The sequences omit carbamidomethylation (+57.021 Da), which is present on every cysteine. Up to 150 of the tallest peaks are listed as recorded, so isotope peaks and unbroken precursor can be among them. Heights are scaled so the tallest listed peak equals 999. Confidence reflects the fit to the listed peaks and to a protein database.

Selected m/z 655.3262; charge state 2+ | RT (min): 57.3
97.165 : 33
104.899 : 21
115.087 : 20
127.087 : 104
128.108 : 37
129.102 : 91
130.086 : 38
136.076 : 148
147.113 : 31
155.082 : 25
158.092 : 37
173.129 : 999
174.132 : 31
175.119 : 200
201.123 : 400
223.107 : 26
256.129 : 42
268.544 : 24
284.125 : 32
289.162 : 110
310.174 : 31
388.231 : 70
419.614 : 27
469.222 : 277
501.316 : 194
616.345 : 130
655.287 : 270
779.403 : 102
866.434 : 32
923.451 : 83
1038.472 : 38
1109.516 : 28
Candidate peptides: {"SLAN[+0.9840]GSYDLVNR": "fairly confident"}
Formula: C55H88N16O21
Monoisotopic mass: 1308.6310 Da
Share of listed intensity explained: 70%
Source protein: Endoribonuclease Dicer (Dicer1, A6JER2)
Precursor neutral mass: 1308.638 Da
Ion assignments: 173.129 [a2], 201.123 [b2], 175.119 [y1], 501.316 [y4], 136.076 [imm(Y)], 616.345 [y5], 289.162 [y2], 779.403 [y6], 923.451 [y8], 388.231 [y3], 1038.472 [y9], 158.092 [y1-NH3], 866.434 [y7], 174.132 [a2 M+1], 1109.516 [y10]

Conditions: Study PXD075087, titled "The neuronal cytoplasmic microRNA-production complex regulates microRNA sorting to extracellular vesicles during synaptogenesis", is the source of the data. Sample from Rattus norvegicus. Conditions of this sample: material: primary embryonic neurons; time: 7 days in vitro; treatment: TRBP antibody immunoprecipitation. Enzyme: trypsin. The experiment used Q Exactive Plus as its mass spectrometer.